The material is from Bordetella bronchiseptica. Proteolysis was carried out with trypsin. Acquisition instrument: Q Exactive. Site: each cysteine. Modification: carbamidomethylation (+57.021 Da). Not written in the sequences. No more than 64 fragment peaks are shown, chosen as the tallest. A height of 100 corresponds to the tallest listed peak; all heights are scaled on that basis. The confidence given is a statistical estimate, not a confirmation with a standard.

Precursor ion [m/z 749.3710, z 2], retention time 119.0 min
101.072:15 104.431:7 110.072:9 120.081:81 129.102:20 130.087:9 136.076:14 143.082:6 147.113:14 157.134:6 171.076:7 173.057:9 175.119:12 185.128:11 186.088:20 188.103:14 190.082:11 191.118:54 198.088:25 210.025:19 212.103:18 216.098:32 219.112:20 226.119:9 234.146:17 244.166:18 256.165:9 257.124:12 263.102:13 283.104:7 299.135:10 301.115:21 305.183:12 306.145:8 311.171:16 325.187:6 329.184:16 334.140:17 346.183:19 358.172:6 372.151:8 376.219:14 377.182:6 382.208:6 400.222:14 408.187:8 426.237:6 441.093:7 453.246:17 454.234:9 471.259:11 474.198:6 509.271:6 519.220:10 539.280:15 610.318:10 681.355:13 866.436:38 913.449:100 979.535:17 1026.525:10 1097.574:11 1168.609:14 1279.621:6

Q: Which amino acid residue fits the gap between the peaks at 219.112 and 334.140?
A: The difference is 115.028, which corresponds to aspartate (D), residue mass 115.027.

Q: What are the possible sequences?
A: AFDGQIGQAAYAASK, 99%

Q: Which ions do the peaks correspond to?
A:
ion	m/z
y1	147.113
y2	234.146
y3	305.183
y4	376.219
y5	539.280
y6	610.318
y7	681.355
y9	866.436
y13	1279.621
b2	219.112
b3	334.140
b5	519.220
y1-H2O	129.102
y1-NH3	130.087
a2	191.118
a3	306.145
internal GQA	257.124
internal DGQ	301.115
internal AAYA	377.182
immonium Q	101.072
immonium F	120.081
immonium Y	136.076